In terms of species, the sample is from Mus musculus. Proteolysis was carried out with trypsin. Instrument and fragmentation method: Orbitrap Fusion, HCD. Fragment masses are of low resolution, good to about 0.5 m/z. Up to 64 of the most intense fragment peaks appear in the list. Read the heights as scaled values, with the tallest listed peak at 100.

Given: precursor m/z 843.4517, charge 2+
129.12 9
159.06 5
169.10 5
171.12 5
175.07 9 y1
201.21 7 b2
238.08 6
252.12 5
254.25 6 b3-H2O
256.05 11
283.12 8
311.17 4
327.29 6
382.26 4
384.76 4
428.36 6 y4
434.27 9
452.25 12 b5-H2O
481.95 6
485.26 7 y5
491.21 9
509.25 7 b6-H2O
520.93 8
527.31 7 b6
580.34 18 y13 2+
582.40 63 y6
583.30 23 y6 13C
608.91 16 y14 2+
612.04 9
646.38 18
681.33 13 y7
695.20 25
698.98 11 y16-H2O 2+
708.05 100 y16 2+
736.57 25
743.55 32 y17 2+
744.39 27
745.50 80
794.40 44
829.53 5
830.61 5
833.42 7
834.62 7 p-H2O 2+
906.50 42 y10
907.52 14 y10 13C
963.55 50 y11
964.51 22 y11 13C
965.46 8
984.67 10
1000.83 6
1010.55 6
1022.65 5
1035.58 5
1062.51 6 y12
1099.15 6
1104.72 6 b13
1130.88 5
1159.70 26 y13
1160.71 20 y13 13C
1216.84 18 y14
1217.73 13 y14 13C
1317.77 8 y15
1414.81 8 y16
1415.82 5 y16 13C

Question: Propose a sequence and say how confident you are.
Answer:
* EAAPTGPVGPGAVPGPGVR | 99%

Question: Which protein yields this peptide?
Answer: Neuronal tyrosine-phosphorylated phosphoinositide-3-kinase adapter 1 (Nyap1, Q6PFX7), residues 27 to 45.

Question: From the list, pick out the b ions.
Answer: b2, b6 and b13.

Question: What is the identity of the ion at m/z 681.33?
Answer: At m/z 681.33 the ion is y7, which denotes the last 7 residues (VPGPGVR), charge 1+.